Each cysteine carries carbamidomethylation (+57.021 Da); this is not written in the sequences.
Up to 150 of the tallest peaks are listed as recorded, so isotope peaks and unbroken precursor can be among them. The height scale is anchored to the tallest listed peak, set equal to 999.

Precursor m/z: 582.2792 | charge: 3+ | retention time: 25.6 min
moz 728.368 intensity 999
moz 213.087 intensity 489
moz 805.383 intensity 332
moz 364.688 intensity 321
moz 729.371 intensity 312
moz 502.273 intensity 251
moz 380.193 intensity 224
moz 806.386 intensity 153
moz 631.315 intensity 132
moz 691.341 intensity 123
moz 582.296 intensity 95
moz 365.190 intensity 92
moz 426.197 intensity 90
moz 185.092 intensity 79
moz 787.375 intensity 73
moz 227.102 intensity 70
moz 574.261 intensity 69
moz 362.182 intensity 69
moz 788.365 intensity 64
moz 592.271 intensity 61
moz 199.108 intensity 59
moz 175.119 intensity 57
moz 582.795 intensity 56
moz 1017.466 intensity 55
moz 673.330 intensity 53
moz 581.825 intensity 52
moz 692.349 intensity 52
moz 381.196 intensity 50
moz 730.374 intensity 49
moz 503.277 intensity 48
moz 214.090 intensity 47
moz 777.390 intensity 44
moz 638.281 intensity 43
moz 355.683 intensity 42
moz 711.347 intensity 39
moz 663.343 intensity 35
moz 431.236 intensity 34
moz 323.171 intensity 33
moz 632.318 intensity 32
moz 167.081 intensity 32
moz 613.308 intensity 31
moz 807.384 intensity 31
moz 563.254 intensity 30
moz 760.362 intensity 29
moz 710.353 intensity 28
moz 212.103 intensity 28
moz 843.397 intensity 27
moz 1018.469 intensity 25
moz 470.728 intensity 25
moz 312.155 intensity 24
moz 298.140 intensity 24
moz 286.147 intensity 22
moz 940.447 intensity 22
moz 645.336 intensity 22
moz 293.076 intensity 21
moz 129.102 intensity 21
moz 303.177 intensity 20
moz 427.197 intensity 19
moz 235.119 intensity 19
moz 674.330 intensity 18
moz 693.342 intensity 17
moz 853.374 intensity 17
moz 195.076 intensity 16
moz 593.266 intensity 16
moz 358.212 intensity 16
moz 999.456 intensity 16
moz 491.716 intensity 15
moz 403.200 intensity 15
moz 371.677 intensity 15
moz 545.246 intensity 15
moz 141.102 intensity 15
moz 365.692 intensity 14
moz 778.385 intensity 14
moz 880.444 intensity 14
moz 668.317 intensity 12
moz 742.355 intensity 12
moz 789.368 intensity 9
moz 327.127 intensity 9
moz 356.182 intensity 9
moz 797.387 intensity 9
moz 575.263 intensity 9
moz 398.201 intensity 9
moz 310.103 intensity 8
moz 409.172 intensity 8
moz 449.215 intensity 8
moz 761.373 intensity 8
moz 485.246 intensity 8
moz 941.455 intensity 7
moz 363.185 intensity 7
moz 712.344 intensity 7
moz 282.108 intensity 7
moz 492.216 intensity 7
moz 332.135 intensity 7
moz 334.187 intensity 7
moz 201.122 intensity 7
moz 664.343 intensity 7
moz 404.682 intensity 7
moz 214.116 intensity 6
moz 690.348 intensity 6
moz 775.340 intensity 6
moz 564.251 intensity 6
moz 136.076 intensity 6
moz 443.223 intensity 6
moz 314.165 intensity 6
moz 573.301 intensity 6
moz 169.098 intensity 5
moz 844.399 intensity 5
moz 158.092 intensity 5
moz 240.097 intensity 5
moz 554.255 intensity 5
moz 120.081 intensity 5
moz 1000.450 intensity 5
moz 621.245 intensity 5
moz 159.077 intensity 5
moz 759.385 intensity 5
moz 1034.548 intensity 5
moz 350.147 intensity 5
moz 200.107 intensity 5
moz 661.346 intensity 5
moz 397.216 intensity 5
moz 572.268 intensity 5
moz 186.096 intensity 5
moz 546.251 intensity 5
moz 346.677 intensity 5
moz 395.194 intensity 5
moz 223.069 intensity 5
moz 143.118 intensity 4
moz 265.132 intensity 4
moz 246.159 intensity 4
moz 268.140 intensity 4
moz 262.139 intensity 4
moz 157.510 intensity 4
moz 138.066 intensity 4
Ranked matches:
#1 ELHPDVNPDPEAQQR (prob. 0.99)
Chemical formula: C73H113N23O27; Intensity explained: 86%; From protein: Chaperone protein DnaJ (dnaJ, Q0RP77); Position in protein: 30-44; Protein's organism: Frankia alni; Measured neutral mass: 1743.816 Da; Stretches of unproven order: E1-H3, P4-D5
Explained peaks: [(158.092, "y1-NH3"), (175.119, "y1"), (185.092, "PD-CO internal"), (186.096, "PD-CO internal iso1"), (199.108, "PE-CO internal"), (212.103, "NP internal"), (213.087, "PD internal"), (214.090, "PD internal iso1"), (227.102, "PE internal"), (235.119, "HP internal"), (286.147, "y2-NH3"), (298.140, "PEA internal"), (303.177, "y2"), (312.155, "PDV internal"), (327.127, "NPD internal"), (350.147, "HPD internal"), (355.683, "y6-H2O²⁺"), (356.182, "y6-H2O²⁺ iso1"), (362.182, "b3-H2O"), (363.185, "b3-H2O iso1"), (364.688, "y6²⁺"), (365.190, "y6²⁺ iso1"), (365.692, "y6²⁺ iso2"), (380.193, "b3"), (381.196, "b3 iso1"), (403.200, "b7²⁺"), (426.197, "PDVN internal"), (427.197, "PDVN internal iso1"), (431.236, "y3"), (449.215, "HPDV internal"), (470.728, "y8²⁺"), (485.246, "y4-NH3"), (502.273, "y4"), (503.277, "y4 iso1"), (554.255, "PEAQQ internal"), (574.261, "b5-H2O"), (575.263, "b5-H2O iso1"), (592.271, "b5"), (613.308, "y5-H2O"), (631.315, "y5"), (632.318, "y5 iso1"), (638.281, "PDVNPD internal"), (663.343, "a6"), (664.343, "a6 iso1"), (673.330, "b6-H2O"), (674.330, "b6-H2O iso1"), (691.341, "b6"), (692.349, "b6 iso1"), (710.353, "y6-H2O"), (711.347, "y6-NH3"), (712.344, "y6-NH3 iso1"), (728.368, "y6"), (729.371, "y6 iso1"), (730.374, "y6 iso2"), (777.390, "a7"), (787.375, "b7-H2O"), (788.365, "b7-NH3"), (789.368, "b7-NH3 iso1"), (805.383, "b7"), (806.386, "b7 iso1"), (807.384, "b7 iso2"), (843.397, "y7"), (844.399, "y7 iso1"), (940.447, "y8"), (941.455, "y8 iso1"), (999.456, "b9-H2O"), (1017.466, "b9"), (1018.469, "b9 iso1")]

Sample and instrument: Material from Frankia alni ACN14a was analysed. Experimental condition: strain: ACN14a. Enzyme used for proteolysis: trypsin. MS/MS acquired on Q Exactive.